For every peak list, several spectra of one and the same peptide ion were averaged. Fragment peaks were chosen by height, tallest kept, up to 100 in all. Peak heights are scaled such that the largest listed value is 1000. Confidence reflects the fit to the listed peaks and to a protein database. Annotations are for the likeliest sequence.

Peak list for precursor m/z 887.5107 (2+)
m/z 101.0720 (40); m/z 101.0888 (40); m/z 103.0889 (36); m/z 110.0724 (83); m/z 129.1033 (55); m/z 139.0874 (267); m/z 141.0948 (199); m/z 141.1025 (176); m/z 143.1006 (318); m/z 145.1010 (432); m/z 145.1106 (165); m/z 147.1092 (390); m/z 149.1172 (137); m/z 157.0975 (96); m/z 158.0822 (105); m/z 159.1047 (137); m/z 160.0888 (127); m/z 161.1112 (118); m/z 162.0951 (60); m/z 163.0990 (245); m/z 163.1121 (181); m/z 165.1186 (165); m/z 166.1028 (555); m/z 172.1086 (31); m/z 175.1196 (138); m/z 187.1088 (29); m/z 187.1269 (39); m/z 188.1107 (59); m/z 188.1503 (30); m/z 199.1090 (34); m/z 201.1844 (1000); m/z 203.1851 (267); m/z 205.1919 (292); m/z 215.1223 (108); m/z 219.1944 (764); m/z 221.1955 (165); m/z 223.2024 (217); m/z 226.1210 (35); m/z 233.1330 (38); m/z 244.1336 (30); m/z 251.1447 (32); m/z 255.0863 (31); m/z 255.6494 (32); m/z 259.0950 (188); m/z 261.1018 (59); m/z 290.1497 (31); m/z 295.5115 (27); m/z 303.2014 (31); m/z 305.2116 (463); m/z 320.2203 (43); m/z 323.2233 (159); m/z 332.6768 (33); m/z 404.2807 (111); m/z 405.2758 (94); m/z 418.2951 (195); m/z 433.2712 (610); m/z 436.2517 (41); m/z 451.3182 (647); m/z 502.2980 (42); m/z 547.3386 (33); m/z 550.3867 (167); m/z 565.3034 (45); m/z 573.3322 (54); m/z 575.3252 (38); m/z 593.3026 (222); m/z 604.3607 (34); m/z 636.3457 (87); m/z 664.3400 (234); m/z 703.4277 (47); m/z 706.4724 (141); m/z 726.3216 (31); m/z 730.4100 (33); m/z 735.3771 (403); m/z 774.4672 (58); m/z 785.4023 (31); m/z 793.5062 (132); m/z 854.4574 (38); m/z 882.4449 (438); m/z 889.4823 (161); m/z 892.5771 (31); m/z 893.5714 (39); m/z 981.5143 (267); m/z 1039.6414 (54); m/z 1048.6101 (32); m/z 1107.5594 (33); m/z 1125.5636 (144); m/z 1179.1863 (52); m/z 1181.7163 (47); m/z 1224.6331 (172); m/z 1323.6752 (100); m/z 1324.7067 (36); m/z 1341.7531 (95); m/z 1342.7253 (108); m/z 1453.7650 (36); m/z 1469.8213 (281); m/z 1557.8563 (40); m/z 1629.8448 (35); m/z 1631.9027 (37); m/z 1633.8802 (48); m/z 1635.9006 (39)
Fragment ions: 451.32 y1, 550.39 y2, 706.47 y4, 793.51 y5, 892.58 y6, 1039.64 y7, 1181.72 y9, 1341.75 y10, 433.27 b1, 593.30 b2, 664.34 b3, 735.38 b4, 882.44 b5, 981.51 b6, 1125.56 b8, 1224.63 b9, 1107.56 b8-H2O, 405.28 a1, 565.30 a2, 636.35 a3, 854.46 a5, 226.12 internal-VSG-H2O, 244.13 internal-VSG, 290.15 internal-AAF, 101.07 imm Q, 305.21 tag ion
Suggested sequence: [iTRAQ8plex]-QC[Carbamidomethyl]AAFVSGVVK[iTRAQ8plex]
Certainty: 0.99
Modified residues: an iTRAQ 8-plex tag on the N-terminus, carbamidomethylation on C2 and an iTRAQ 8-plex tag on K11
Bonds covered: 10 of 10
Taxon: Escherichia coli

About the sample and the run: Sample species: Escherichia coli. Method used for fragmentation: HCD.